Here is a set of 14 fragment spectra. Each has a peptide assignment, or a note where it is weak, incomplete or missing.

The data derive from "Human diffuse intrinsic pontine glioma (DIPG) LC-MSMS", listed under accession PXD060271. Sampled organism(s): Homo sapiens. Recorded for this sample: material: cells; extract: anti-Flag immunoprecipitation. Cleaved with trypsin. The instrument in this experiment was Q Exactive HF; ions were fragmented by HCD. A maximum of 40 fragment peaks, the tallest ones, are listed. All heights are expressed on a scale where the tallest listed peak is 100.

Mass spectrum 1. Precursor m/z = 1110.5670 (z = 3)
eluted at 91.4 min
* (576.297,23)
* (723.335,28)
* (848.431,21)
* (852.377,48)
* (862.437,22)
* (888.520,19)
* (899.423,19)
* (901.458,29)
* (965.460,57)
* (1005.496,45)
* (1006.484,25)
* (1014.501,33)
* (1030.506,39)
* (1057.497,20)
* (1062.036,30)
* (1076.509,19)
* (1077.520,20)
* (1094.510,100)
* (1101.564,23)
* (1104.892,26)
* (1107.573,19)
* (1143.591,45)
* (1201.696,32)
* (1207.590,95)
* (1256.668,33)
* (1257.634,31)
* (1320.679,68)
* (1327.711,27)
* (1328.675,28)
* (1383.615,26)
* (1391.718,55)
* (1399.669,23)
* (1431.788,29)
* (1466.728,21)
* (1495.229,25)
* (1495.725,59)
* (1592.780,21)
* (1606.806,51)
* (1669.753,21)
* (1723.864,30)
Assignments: 576.297 -> y5, 723.335 -> y6, 852.377 -> y7, 965.460 -> y8, 1094.510 -> y9, 1207.590 -> y10, 1320.679 -> y11, 1391.718 -> y12, 1606.806 -> y14, 1495.229 -> y27++, 1466.728 -> b13, 1723.864 -> b16, 862.437 -> b16++, 1005.496 -> b19++, 1062.036 -> b20++, 1030.506 -> y9-CH4SO, 1076.509 -> y9-H2O, 1143.591 -> y10-CH4SO, 1327.711 -> y12-CH4SO, 1592.780 -> b15-H2O, 1104.892 -> precursor-NH3+++, 1077.520 -> y9-H2O 13C, 1495.725 -> y27++ 13C
Best match: IVKPN[Ammonia-loss]GEKPDEFESGISQALLELEM[Oxidation]NSDLK
ID confidence: 30%
Other candidates: anything else - 70%
Observed mass: 3328.679 Da

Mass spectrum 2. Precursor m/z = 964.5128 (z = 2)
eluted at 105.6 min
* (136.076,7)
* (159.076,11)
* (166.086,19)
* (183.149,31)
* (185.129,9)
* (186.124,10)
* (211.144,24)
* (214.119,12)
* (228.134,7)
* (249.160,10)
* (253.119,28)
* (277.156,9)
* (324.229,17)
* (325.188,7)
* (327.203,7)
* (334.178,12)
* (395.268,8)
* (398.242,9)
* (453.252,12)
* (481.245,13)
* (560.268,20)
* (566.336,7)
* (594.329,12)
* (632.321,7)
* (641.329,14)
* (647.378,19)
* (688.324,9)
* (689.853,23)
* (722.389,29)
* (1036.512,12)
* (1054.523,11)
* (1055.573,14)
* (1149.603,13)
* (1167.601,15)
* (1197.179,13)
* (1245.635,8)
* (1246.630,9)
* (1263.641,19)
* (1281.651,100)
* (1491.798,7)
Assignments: 166.086 -> y1, 253.119 -> y2, 647.378 -> y6, 277.156 -> b2, 334.178 -> b3, 481.245 -> b4, 594.329 -> b5, 722.389 -> b6, 1054.523 -> b10, 1167.601 -> b11, 1281.651 -> b12, 1491.798 -> b14, 1036.512 -> b10-H2O, 1149.603 -> b11-H2O, 1263.641 -> b12-H2O, 249.160 -> a2, 453.252 -> a4, 566.336 -> a5, 159.076 -> internal TG, 183.149 -> internal PL-CO, 185.129 -> internal LA, 211.144 -> internal PL, 228.134 -> internal LN, 324.229 -> internal PLL, 325.188 -> internal LNP, 395.268 -> internal PLLA, 136.076 -> imm. Y
Best match: LYGFLQSTGSLNPLLASF
ID confidence: 99%
Modified residues: none; Precursor error: +1.0 ppm; Cleavages seen: 11 of 17; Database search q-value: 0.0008; Protein's organism: Homo sapiens; Observed mass: 1927.011 Da

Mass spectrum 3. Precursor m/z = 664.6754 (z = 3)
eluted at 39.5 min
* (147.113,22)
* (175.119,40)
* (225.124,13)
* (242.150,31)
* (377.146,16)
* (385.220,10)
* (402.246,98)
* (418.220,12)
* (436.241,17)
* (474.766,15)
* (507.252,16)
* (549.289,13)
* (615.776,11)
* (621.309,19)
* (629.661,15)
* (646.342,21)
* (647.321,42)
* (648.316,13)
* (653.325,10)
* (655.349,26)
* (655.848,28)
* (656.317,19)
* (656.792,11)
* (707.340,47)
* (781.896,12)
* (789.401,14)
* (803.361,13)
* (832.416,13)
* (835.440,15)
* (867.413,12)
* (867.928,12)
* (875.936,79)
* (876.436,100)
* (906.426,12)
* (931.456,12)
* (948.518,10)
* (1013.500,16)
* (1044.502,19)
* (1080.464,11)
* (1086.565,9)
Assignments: 147.113 -> y1, 707.340 -> y6, 835.440 -> y7, 418.220 -> y7++, 948.518 -> y8, 474.766 -> y8++, 781.896 -> y14++, 832.416 -> y15++, 875.936 -> y16++, 242.150 -> b2, 1044.502 -> b10, 931.456 -> y17-NH3++, 225.124 -> b2-NH3, 876.436 -> y16++ 13C
Best match: LQSTGNKAEDIKGTEC[Propionamide]VK
ID confidence: 35%
Other candidates: anything else - 65%
Observed mass: 1991.004 Da

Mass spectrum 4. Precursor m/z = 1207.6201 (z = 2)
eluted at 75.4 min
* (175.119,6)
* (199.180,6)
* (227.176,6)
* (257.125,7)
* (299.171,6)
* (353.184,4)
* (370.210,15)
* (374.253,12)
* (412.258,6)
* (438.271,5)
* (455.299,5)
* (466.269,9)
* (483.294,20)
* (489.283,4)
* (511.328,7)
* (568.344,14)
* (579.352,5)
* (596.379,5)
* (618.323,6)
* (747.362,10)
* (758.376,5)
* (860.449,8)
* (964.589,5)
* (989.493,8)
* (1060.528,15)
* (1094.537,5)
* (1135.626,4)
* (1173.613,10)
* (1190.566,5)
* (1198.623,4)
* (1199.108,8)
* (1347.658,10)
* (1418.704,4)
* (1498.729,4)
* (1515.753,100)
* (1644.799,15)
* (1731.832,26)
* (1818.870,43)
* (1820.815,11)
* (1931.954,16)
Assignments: 175.119 -> y1, 374.253 -> y3, 489.283 -> y4, 618.323 -> y5, 747.362 -> y6, 860.449 -> y7, 989.493 -> y8, 1060.528 -> y9, 1173.613 -> y10, 1347.658 -> y11, 1418.704 -> y12, 1515.753 -> y13, 758.376 -> y13++, 1644.799 -> y14, 1731.832 -> y15, 1818.870 -> y16, 1931.954 -> y17, 1094.537 -> y20++, 227.176 -> b2, 412.258 -> b4, 483.294 -> b5, 596.379 -> b6, 1498.729 -> y13-NH3, 466.269 -> b5-NH3, 579.352 -> b6-NH3, 199.180 -> a2, 455.299 -> a5, 1198.623 -> precursor-H2O++, 1199.108 -> precursor-NH3++, 257.125 -> internal ANA, 299.171 -> internal IAN, 370.210 -> internal IANA
Best match: IIANALSSEPAC[Propionamide]LAEIEEDKAR
ID confidence: 90%
Modified residues: propionamide on C12; Precursor error: +4.0 ppm; Cleavages seen: 18 of 21; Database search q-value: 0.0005; Protein's organism: Homo sapiens; Observed mass: 2413.226 Da

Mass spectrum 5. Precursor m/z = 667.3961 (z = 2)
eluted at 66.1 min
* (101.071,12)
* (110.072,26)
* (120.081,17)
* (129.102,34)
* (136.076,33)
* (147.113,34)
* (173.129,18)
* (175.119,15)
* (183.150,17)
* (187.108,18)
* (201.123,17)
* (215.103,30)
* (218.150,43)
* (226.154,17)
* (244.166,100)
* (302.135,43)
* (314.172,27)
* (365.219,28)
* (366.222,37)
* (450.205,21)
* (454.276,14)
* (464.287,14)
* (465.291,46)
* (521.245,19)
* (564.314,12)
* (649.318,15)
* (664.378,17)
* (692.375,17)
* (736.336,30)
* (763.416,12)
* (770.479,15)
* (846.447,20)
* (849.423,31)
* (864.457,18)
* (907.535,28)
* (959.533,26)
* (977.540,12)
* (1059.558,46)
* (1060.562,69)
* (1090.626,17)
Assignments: 147.113 -> y1, 244.166 -> y2, 770.479 -> y7, 907.535 -> y8, 454.276 -> y8++, 215.103 -> b2, 314.172 -> b3, 564.314 -> b5, 692.375 -> b6, 763.416 -> b7, 864.457 -> b8, 977.540 -> b9, 1090.626 -> b10, 129.102 -> y1-H2O, 226.154 -> y2-H2O, 846.447 -> b8-H2O, 959.533 -> b9-H2O, 187.108 -> a2, 664.378 -> a6, 101.071 -> imm. Q, 110.072 -> imm. H
Best match: DVVLHQATILPK
ID confidence: 99%
Modified residues: none; Precursor error: +0.8 ppm; Cleavages seen: 10 of 11; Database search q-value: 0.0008; Protein's organism: Homo sapiens; Observed mass: 1332.778 Da

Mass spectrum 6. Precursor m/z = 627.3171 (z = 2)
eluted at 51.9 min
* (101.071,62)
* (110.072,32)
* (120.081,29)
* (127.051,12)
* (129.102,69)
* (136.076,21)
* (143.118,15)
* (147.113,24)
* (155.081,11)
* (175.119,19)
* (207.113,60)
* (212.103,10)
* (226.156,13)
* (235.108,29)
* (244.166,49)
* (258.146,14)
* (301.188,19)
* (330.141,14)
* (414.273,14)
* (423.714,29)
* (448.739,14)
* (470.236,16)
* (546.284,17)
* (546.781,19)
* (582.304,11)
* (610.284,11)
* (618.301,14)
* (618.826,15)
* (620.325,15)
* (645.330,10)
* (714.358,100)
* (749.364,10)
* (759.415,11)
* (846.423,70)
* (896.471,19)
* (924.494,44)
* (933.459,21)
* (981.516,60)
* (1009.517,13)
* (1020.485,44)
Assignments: 147.113 -> y1, 470.236 -> y3, 714.358 -> y5, 924.494 -> y7, 981.516 -> y8, 330.141 -> b4, 129.102 -> y1-H2O, 258.146 -> y2-H2O, 546.284 -> y9-H2O++, 546.781 -> y9-NH3++, 127.051 -> b2-H2O, 101.071 -> imm. Q, 110.072 -> imm. H, 120.081 -> imm. F
Best match: GSQGPLPFH[Carbamidomethyl]EK
ID confidence: 70%
Other candidates: anything else - 30%
Observed mass: 1252.620 Da

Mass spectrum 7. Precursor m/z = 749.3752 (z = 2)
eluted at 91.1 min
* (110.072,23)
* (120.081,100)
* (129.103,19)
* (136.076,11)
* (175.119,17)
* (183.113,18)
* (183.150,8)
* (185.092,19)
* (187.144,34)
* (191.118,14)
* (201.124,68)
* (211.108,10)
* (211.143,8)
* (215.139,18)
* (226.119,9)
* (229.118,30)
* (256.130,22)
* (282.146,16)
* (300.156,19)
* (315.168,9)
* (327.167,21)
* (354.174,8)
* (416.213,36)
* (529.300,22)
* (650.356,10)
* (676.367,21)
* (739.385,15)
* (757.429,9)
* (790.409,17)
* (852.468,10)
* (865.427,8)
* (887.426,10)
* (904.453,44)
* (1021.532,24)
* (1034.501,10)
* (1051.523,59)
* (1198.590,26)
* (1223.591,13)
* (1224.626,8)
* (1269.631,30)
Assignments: 315.168 -> y3, 416.213 -> y4, 529.300 -> y5, 676.367 -> y6, 790.409 -> y7, 904.453 -> y8, 1051.523 -> y9, 1198.590 -> y10, 1269.631 -> y11, 229.118 -> b2, 300.156 -> b3, 129.103 -> y1-H2O, 887.426 -> y8-NH3, 1034.501 -> y9-NH3, 211.108 -> b2-H2O, 282.146 -> b3-H2O, 201.124 -> a2, 187.144 -> internal LT-CO, 215.139 -> internal LT, 120.081 -> imm. F
Best match: EVAFFNNFLTD[Dehydrated]AK
ID confidence: 80%
Other candidates: EVAFFNNFLT[Dehydrated]DAK - 5%; anything else - 15%
The peaks do not settle the modification site.
Protein's organism: Homo sapiens; Observed mass: 1496.736 Da

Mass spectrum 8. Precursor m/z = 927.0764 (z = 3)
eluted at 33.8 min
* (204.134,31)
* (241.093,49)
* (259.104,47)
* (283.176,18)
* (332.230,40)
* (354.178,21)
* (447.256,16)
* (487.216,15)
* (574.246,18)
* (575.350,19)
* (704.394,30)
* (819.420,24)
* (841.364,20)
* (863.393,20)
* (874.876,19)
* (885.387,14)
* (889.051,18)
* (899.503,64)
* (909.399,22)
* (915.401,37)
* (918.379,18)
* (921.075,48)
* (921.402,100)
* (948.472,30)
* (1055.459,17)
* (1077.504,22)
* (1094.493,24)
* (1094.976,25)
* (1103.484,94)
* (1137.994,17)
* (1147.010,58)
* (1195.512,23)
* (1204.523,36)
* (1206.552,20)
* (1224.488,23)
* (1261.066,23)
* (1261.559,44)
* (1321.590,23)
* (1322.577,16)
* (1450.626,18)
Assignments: 819.420 -> y7, 948.472 -> y8, 1077.504 -> y9, 1206.552 -> y10, 1321.590 -> y11, 921.075 -> precursor-H2O+++, 921.402 -> precursor-NH3+++
Best match: [Carbamyl]-ESEDKPEIEDVGSDEEEEKKDGDK
ID confidence: 25%
Other candidates: anything else - 75%
Observed mass: 2778.207 Da

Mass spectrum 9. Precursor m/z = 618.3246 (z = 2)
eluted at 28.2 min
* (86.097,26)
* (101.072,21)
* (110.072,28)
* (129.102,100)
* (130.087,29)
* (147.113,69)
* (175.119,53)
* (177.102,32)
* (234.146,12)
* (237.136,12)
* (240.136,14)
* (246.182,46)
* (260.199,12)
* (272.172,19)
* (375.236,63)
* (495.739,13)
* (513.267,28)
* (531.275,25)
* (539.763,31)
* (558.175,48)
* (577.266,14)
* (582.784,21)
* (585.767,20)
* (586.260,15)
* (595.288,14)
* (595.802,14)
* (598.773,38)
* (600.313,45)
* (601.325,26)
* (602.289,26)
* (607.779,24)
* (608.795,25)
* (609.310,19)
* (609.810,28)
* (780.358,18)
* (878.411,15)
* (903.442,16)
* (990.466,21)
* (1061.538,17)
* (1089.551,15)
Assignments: 147.113 -> y1, 246.182 -> y2, 903.442 -> y7, 990.466 -> b7, 495.739 -> b7++, 1089.551 -> b8, 129.102 -> y1-H2O, 130.087 -> y1-NH3, 177.102 -> a1, 1061.538 -> a8, 609.310 -> precursor-H2O++, 609.810 -> precursor-NH3++
Best match: [Carbamidomethyl]-FKEREENVK
ID confidence: 30%
Other candidates: FK[Carbamidomethyl]EREENVK - 5%; anything else - 65%
The peaks do not settle the modification site.
Observed mass: 1234.635 Da

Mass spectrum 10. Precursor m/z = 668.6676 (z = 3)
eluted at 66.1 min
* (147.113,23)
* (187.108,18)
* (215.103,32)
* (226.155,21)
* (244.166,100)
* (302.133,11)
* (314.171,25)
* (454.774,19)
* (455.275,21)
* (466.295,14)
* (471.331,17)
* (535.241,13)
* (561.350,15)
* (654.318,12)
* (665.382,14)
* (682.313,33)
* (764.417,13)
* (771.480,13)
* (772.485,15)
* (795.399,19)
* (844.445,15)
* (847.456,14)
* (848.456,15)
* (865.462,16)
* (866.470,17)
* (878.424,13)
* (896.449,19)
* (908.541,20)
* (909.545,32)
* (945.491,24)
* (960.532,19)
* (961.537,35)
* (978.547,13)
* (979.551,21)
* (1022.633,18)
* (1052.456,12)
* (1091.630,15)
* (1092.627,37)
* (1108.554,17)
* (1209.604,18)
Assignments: 147.113 -> y1, 471.331 -> y4, 844.445 -> y7, 945.491 -> y8, 1108.554 -> y9, 1209.604 -> y10, 535.241 -> b4, 682.313 -> b5, 795.399 -> b6, 896.449 -> b7, 654.318 -> a5
Best match: R[Methyl]GFC[Carbamidomethyl]FITYTDEEPVKK
ID confidence: 85%
Other candidates: anything else - 15%
Modified residues: methylation on R1 and carbamidomethylation on C4; Precursor error: -0.6 ppm; Cleavages seen: 8 of 15; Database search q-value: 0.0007; Protein's organism: Homo sapiens; Observed mass: 2002.981 Da

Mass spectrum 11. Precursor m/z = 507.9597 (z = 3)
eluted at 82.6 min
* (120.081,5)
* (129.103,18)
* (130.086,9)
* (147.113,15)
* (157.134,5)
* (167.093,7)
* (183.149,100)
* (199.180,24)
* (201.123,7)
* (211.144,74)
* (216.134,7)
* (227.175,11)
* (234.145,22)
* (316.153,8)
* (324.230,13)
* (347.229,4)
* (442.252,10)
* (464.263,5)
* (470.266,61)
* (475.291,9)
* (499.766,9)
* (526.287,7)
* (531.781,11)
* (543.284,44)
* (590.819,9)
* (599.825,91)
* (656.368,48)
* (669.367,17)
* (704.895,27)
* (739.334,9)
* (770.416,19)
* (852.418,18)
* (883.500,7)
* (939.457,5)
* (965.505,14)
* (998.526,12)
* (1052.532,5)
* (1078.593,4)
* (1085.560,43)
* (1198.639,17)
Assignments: 147.113 -> y1, 234.145 -> y2, 347.229 -> y3, 475.291 -> y4, 669.367 -> y5, 770.416 -> y6, 883.500 -> y7, 442.252 -> y7++, 998.526 -> y8, 499.766 -> y8++, 1085.560 -> y9, 543.284 -> y9++, 1198.639 -> y10, 599.825 -> y10++, 656.368 -> y11++, 704.895 -> y12++, 470.266 -> y12+++, 211.144 -> b2, 324.230 -> b3, 129.103 -> y1-H2O, 130.086 -> y1-NH3, 216.134 -> y2-H2O, 590.819 -> y10-H2O++, 183.149 -> a2, 199.180 -> internal LL-CO, 201.123 -> internal LS, 227.175 -> internal LL, 316.153 -> internal LSD, 526.287 -> internal PLLSD
Best match: IPLLSDLTH[Carbamidomethyl]QISK
ID confidence: 90%
Modified residues: carbamidomethylation on H9; Precursor error: +0.7 ppm; Cleavages seen: 12 of 12; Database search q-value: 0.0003; Protein's organism: Homo sapiens; Observed mass: 1520.857 Da

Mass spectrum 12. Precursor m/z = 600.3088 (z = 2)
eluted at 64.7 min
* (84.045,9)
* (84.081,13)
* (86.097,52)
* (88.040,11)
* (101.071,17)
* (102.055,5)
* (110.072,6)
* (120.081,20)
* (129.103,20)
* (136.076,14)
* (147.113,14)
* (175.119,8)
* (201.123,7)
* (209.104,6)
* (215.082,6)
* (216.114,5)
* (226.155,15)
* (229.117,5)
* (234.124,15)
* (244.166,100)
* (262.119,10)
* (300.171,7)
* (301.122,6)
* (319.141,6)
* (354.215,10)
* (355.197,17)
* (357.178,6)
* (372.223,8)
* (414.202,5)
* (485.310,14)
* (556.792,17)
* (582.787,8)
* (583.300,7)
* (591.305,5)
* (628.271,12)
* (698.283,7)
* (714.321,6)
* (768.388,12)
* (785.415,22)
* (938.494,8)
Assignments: none
Best match: unidentified
Observed mass: 1198.603 Da

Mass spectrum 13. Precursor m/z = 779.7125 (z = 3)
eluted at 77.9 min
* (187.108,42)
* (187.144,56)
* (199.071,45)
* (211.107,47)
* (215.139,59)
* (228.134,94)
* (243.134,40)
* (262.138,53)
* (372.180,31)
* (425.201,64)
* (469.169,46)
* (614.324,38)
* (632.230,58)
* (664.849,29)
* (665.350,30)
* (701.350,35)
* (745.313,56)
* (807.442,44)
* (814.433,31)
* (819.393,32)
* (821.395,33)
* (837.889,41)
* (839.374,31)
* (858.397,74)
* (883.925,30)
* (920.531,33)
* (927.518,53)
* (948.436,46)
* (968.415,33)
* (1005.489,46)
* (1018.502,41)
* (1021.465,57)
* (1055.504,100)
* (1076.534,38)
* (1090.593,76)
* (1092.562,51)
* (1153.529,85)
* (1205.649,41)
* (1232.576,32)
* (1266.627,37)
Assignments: 839.374 -> y6, 968.415 -> y7, 1153.529 -> y9, 1266.627 -> y10, 819.393 -> y13++, 883.925 -> y14++, 948.436 -> y15++, 1055.504 -> y17++, 228.134 -> b2, 211.107 -> b2-NH3
Best match: VQTLEELEELGKEEC[Propionamide]FQNK
ID confidence: 35%
Other candidates: anything else - 65%
Observed mass: 2336.116 Da

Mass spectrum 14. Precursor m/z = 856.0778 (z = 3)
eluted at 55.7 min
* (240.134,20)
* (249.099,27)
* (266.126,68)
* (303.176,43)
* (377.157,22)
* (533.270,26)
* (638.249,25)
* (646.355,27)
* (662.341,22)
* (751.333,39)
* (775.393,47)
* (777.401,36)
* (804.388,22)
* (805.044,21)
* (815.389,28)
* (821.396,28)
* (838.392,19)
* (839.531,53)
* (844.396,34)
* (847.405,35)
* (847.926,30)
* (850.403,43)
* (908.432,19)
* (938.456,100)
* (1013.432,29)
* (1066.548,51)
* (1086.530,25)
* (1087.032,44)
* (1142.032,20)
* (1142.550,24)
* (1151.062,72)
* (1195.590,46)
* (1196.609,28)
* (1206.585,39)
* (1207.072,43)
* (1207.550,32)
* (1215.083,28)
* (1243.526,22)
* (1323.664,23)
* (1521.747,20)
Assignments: 303.176 -> y2, 533.270 -> y4, 646.355 -> y5, 775.393 -> y6, 938.456 -> y7, 1066.548 -> y8, 1195.590 -> y9, 662.341 -> y10++, 777.401 -> y12++, 908.432 -> y14++, 1086.530 -> y17++, 1151.062 -> y18++, 1215.083 -> y19++, 266.126 -> b2, 638.249 -> b5, 751.333 -> b6, 1013.432 -> b8, 1243.526 -> b10, 1142.032 -> y18-H2O++, 1142.550 -> y18-NH3++, 1206.585 -> y19-NH3++, 249.099 -> b2-NH3, 377.157 -> b3-H2O, 850.403 -> precursor-NH3+++, 1087.032 -> y17++ 13C
Best match: HQEGE[Carbamidomethyl]IFDTEKEKYEITEQR
ID confidence: 70%
Other candidates: anything else - 30%
Observed mass: 2565.212 Da